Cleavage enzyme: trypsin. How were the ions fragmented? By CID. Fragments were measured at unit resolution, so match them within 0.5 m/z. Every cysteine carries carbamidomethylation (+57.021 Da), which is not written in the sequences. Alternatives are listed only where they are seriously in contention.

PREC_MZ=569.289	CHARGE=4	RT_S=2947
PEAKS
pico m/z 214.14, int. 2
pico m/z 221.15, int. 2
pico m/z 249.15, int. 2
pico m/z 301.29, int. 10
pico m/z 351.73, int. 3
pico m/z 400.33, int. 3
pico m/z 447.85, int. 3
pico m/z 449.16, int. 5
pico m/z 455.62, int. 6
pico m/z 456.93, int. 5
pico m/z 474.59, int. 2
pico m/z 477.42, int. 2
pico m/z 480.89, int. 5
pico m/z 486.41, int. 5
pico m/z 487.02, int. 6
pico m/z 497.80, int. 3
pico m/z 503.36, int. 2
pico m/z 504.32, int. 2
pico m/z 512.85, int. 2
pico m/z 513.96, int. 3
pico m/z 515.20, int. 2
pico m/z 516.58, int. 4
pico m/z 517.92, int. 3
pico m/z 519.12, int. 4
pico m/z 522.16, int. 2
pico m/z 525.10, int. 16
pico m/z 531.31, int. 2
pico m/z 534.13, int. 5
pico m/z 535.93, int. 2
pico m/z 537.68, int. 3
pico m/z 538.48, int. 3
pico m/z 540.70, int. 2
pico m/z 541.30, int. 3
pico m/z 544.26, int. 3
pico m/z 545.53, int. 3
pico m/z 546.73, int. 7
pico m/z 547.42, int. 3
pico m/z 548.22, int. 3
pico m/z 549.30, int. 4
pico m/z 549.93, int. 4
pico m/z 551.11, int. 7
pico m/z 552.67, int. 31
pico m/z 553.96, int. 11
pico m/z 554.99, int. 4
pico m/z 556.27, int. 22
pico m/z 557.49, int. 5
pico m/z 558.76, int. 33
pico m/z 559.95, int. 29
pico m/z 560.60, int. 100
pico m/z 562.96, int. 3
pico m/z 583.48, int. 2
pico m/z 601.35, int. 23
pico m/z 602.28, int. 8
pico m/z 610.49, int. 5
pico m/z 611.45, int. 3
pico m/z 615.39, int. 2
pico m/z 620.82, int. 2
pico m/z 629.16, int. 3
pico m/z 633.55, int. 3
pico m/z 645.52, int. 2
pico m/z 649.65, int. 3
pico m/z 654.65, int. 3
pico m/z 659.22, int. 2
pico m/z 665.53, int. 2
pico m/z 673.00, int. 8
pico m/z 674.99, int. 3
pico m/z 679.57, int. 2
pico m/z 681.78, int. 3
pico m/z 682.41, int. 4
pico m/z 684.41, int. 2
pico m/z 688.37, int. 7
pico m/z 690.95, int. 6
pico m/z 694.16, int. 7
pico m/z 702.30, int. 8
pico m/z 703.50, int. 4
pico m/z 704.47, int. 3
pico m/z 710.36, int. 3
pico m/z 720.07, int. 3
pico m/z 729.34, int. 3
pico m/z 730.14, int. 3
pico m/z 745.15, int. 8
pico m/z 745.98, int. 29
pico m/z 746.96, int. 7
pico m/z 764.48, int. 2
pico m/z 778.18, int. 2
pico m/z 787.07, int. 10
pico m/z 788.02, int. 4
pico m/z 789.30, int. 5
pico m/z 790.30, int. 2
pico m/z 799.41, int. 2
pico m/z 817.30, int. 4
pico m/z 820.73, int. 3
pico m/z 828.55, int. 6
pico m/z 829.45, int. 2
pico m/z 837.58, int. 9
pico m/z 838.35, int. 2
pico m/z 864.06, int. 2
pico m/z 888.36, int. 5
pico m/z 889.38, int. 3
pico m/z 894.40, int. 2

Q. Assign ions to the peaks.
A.
504.32	y4
601.35	y5 +P
301.29	y5²⁺
702.30	y6 +T
548.22	b5
673.00	b12²⁺
787.07	b14²⁺ +LD
525.10	b14³⁺
837.58	b15²⁺ +T
558.76	b15³⁺
602.28	y5 M+1
703.50	y6 M+1

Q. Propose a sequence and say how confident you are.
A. GHTDHSLEKPLELDTPTQQK
P(correct): 99%